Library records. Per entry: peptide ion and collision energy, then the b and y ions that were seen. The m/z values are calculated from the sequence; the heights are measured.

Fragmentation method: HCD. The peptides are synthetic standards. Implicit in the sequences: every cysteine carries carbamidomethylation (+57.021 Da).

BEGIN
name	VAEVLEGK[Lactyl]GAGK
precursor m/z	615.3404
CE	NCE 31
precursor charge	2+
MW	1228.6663
       mz Intensity Annotation
-----------------------------
   147.11        15       y1+
   171.11        91       b2+
   204.13        16       y2+
   275.17        10       y3+
   300.16       100       b3+
   332.19        33       y4+
   359.69         1      y7++
   399.22        28       b4+
   416.23         8      y8++
   465.77         2      y9++
   512.31         6       b5+
   530.29         2     y10++
   532.31         9       y5+
   542.29         4     b11++
   565.81         1     y11++
   589.33        53       y6+
   641.35         2       b6+
   698.37         1       b7+
   718.37        76       y7+
   831.46        94       y8+
   898.49         1       b8+
   930.53        35       y9+
   955.51         2       b9+
  1059.57        35      y10+
  1130.61        15      y11+
END

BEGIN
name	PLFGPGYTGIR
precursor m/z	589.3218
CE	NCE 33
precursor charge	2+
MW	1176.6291
       mz Intensity Annotation
-----------------------------
   175.12         7       y1+
   211.14        42       b2+
   288.20         1       y2+
   345.22         2       y3+
   358.21         6       b3+
   382.21        13      y7++
   410.72         3      y8++
   415.23         4       b4+
   446.27         4       y4+
   484.25         1      y9++
   540.80         1     y10++
   609.34         4       y5+
   666.36         7       y6+
   763.41        36       y7+
   820.43        60       y8+
   890.44         1       b9+
   967.50       100       y9+
  1080.58        22      y10+
END

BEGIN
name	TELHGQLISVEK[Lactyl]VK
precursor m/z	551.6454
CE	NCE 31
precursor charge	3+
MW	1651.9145
       mz Intensity Annotation
-----------------------------
   147.11        12       y1+
   231.10         6       b2+
   246.18         6       y2+
   333.66         3      b6++
   337.71         2      y5++
   390.21         6      b7++
   446.30        23       y3+
   446.75         1      b8++
   481.24         8       b4+
   490.26         1      b9++
   538.26         3       b5+
   558.34         4      y9++
   575.34        34       y4+
   666.32        37       b6+
   674.41        15       y5+
   704.38         5     b12++
   711.92         4     y12++
   761.44       100       y6+
   779.40        55       b7+
   874.52         7       y7+
   892.49         5       b8+
   979.52         1       b9+
   987.61         1       y8+
  1115.67         1       y9+
  1172.69         1      y10+
  1207.63         1      b11+
END

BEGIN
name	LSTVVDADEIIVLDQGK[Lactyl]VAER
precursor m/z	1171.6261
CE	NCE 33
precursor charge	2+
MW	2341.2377
       mz Intensity Annotation
-----------------------------
   175.12        29       y1+
   201.12        21       b2+
   302.17        10       b3+
   304.16         6       y2+
   375.20        21       y3+
   401.24        13       b4+
   474.27        10       y4+
   674.38         8       y5+
   731.40        19       y6+
   801.40         7       b8+
   859.46        71       y7+
   930.44        12       b9+
   974.49        52       y8+
  1087.57        61       y9+
  1186.64        91      y10+
  1299.73       100      y11+
  1412.81        30      y12+
  1541.85        18      y13+
  1656.88        34      y14+
  1727.92        20      y15+
  1842.94        27      y16+
  1942.01         9      y17+
END

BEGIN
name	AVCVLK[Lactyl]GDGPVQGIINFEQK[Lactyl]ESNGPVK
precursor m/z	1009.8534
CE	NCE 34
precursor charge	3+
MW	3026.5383
       mz Intensity Annotation
-----------------------------
   147.11        55       y1+
   171.11        35       b2+
   246.18        12       y2+
   343.23        28       y3+
   400.26        74       y4+
   430.21        19       b4+
   486.74         9      b9++
   514.30        37       y5+
   601.33       100       y6+
   724.85         8     y12++
   730.37        90       y7+
   800.43        58       b7+
   930.48        68     y16++
   930.49        68       y8+
  1058.55        49       y9+
  1187.59        82      y10+
  1334.66        53      y11+
  1353.68        14      b13+
  1448.70        98      y12+
  1561.79        68      y13+
  1731.89        23      y15+
END

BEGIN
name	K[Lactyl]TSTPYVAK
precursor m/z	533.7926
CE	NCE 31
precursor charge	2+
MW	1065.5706
       mz Intensity Annotation
-----------------------------
   147.11        91       y1+
   218.15        54       y2+
   302.17        33       b2+
   317.22        16       y3+
   389.20        40       b3+
   425.22        20      b7++
   433.73         9      y8++
   577.33        47       y5+
   678.38        27       y6+
   765.41        97       y7+
   866.46       100       y8+
   920.47         2       b8+
END

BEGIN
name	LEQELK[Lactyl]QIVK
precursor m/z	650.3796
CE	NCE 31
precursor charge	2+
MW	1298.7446
       mz Intensity Annotation
-----------------------------
   147.11       100       y1+
   243.13        78       b2+
   246.18        28       y2+
   344.22         2      y5++
   359.27         8       y3+
   371.19        64       b3+
   400.77        10      y6++
   407.22         4      b6++
   471.25         4      b7++
   487.32        28       y4+
   500.24         3       b4+
   529.32        16      y8++
   613.32         4       b5+
   687.44        38       y5+
   800.52        22       y6+
   813.44         6       b6+
   929.57        35       y7+
   941.49         1       b7+
  1054.58         4       b8+
  1057.63        32       y8+
  1186.67         3       y9+
END

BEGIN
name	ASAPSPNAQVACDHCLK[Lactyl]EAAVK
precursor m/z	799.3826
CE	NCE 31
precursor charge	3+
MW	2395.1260
       mz Intensity Annotation
-----------------------------
   147.11        97       y1+
   159.08        87       b2+
   230.11        27       b3+
   246.18        49       y2+
   317.22        50       y3+
   327.17        17       b4+
   388.26        62       y4+
   414.20        21       b5+
   495.77         1      y8++
   517.30        28       y5+
   564.30         2      y9++
   621.81         2     y10++
   717.41        18       y6+
   786.88        22     y13++
   830.50        26       y7+
   840.37        13     b16++
   850.91         2     y14++
   886.43         1     y15++
   923.46         7      b10+
   940.42         4     b17++
   943.45       100     y16++
   991.97        15     y17++
  1004.95         7     b18++
  1035.49        18     y18++
  1075.98         2     b20++
  1084.02        18     y19++
  1119.54         7     y20++
  1125.52         1     b21++
  1154.53         1      b12+
  1473.68         1      y12+
  1572.75         1      y13+
  1885.89         1      y16+
END

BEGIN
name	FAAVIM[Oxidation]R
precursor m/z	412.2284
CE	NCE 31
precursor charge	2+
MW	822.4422
       mz Intensity Annotation
-----------------------------
   175.12        37       y1+
   219.11        91       b2+
   267.66         4      y4++
   290.15        38       b3+
   303.18         5      y5++
   322.15         6       y2+
   389.22         4       b4+
   435.24        43       y3+
   502.30         1       b5+
   534.31        33       y4+
   605.34       100       y5+
   676.38        40       y6+
END

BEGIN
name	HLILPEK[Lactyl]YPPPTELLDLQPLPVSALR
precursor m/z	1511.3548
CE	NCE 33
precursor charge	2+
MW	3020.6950
       mz Intensity Annotation
-----------------------------
   175.12        67       y1+
   251.15       100       b2+
   364.23        65       b3+
   477.32        53       b4+
  1066.59        45       b8+
  1093.67        42      y10+
  1956.12        28      y18+
END

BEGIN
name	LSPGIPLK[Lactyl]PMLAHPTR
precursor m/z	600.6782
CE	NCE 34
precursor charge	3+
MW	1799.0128
       mz Intensity Annotation
-----------------------------
   175.12        19       y1+
   201.12        11       b2+
   276.17         2       y2+
   298.18         7       b3+
   355.20        20       b4+
   373.22        19       y3+
   413.22         2      y7++
   461.75        12      y8++
   468.28         2       b5+
   510.28        10       y4+
   561.81        17      y9++
   565.33         1       b6+
   581.32        10       y5+
   666.88        36     y11++
   678.42         3       b7+
   694.40         8       y6+
   723.42         2     y12++
   800.46         3     y14++
   825.44         4       y7+
   922.49       100       y8+
  1122.61        12       y9+
  1235.69         3      y10+
  1332.75         9      y11+
END

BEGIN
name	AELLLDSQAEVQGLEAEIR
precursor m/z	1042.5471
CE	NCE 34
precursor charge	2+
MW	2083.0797
       mz Intensity Annotation
-----------------------------
   175.12        54       y1+
   201.09        65       b2+
   288.20        34       y2+
   314.17       100       b3+
   427.26        28       b4+
   488.28        29       y4+
   617.33        20       y5+
   715.37        19     y13++
   787.43        30       y7+
   915.49        36       y8+
  1014.56        47       y9+
  1143.60        44      y10+
  1214.64        55      y11+
  1342.70        14      y12+
  1429.73        52      y13+
  1544.76        69      y14+
  1657.84        17      y15+
END